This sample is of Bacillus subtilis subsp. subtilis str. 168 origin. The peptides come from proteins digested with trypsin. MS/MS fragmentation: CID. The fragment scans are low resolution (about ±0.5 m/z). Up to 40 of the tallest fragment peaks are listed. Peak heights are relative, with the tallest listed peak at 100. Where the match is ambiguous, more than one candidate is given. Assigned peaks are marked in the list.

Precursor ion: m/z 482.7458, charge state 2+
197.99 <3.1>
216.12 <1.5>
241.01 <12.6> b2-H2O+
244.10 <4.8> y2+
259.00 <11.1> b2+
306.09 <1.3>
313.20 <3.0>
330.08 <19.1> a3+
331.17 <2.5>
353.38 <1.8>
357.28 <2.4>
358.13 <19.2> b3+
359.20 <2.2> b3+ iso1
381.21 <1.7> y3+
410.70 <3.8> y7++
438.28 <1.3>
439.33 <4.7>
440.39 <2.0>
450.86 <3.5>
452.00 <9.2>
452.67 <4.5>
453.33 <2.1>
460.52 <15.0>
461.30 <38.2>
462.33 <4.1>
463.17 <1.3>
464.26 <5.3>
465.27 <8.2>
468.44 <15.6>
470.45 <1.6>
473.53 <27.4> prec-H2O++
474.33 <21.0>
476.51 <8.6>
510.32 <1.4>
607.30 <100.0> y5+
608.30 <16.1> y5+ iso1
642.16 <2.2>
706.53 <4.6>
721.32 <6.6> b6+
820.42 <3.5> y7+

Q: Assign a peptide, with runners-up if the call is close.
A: [Carbamyl]-TNVPEHPK, probability 0.90